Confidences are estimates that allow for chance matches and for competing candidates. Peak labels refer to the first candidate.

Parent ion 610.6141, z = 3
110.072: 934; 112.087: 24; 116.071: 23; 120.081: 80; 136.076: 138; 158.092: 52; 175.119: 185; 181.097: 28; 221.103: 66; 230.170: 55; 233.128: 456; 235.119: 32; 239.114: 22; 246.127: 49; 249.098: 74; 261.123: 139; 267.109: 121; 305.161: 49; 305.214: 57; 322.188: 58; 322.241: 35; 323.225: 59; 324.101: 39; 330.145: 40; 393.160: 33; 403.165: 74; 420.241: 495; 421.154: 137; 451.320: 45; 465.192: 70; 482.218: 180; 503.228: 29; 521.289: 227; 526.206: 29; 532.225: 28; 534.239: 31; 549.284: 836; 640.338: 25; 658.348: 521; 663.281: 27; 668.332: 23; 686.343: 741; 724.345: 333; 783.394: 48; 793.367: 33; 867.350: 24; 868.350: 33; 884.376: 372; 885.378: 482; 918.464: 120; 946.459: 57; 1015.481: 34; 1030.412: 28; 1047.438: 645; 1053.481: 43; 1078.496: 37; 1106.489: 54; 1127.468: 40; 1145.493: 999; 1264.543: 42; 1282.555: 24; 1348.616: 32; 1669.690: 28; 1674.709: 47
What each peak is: y1+ (175.119); y2+ (322.188); y3+ (482.218); y5+ (724.345); y6+ (884.376); y7+ (1047.438); b1+ (420.241); b2+ (549.284); b3+ (686.343); b4+ (783.394); b5+ (946.459); b6+ (1106.489); b8+ (1348.616); y1-NH3+ (158.092); y2-NH3+ (305.161); y3-NH3+ (465.192); y6-NH3+ (867.350); y7-NH3+ (1030.412); y8-NH3+ (1127.468); b3-H2O+ (668.332); a2+ (521.289); a3+ (658.348); a5+ (918.464); a6+ (1078.496); internal-PY-CO (233.128); internal-HP (235.119); internal-EH-CO (239.114); internal-EH-H2O (249.098); internal-PY (261.123); internal-EH (267.109); internal-YC(cam) (324.101); internal-C(cam)LE (403.165); internal-PYC(cam) (421.154); internal-PYC(cam)L (534.239); internal-PYC(cam)LE (663.281); imm H (110.072); imm R-NH3 (112.087); imm F (120.081); imm Y (136.076); tag ion (305.214)
Sequence: (tmtpro)-DEHPYC(cam)LEC(cam)FR (0.99)
Mods: a TMTpro tag on the N-terminus, carbamidomethylation on C6 and carbamidomethylation on C9
Explained intensity: 77%
Cleavages seen: 9 of 10
Residues the ladder does not order: L7-E8

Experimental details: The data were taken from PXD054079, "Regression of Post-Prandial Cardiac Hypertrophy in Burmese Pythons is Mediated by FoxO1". The sample analysed here came from Python bivittatus. The sample: material: heart ventricle tissue; mixed: pooled feeding timepoints (TMT multiplex). The protease here was trypsin. MS used: Q Exactive HF-X. The software merged each recognised isotope cluster into one peak at charge 1.